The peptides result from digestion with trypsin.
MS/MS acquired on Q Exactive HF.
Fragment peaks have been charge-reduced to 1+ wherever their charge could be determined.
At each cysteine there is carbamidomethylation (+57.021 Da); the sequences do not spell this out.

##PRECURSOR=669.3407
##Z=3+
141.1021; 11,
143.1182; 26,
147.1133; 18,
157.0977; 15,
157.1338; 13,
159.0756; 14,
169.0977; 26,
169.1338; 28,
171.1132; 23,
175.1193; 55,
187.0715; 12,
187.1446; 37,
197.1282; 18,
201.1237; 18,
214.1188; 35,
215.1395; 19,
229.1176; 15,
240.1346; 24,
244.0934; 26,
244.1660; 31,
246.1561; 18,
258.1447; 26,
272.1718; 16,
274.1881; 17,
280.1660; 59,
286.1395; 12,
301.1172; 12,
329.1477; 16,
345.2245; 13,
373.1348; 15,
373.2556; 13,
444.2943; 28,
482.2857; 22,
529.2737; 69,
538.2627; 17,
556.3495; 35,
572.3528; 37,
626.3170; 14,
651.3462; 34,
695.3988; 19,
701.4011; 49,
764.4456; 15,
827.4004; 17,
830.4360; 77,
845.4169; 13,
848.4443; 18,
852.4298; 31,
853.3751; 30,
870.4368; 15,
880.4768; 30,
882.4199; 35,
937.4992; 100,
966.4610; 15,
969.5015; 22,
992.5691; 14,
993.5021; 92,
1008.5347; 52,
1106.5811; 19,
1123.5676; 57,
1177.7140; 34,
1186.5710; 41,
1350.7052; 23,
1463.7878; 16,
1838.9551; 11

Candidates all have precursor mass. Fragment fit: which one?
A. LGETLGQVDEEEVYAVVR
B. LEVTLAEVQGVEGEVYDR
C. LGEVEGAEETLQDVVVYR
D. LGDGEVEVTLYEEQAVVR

D: LGDGEVEVTLYEEQAVVR.

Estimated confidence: 0.99
Assignments: a2 (143.1182), b2 (171.1132), y1 (175.1193), a3 (258.1447), y2 (274.1881), b3 (286.1395), internal EQA (329.1477), y3 (373.2556), y4 (444.2943), y5 (572.3528), y6 (701.4011), y7 (830.4360), y15-17(2+) (852.4298), b9-18 (882.4199), y8 (993.5021), y9 (1106.5811)